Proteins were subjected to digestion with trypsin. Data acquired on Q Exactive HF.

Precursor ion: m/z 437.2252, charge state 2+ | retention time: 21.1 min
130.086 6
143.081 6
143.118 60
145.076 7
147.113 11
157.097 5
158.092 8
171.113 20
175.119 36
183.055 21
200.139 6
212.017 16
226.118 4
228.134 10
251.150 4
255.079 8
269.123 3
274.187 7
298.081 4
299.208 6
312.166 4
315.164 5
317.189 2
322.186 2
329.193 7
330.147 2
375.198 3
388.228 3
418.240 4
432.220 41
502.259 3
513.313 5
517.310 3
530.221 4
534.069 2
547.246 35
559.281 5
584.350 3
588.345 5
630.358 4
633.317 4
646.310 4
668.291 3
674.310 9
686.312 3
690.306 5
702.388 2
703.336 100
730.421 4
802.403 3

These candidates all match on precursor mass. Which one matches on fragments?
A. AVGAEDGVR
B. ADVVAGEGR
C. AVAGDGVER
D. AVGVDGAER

Select D (AVGVDGAER).

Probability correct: 99%
Peak assignments: y1 175.12 | y3 375.20 | y4 432.22 | y5 547.25 | y6 646.31 | y7 703.34 | y8 802.40 | b2 171.11 | b3 228.13 | y1-NH3 158.09 | y5-NH3 530.22 | y7-NH3 686.31 | a2 143.12 | a3 200.14 | VG internal 157.10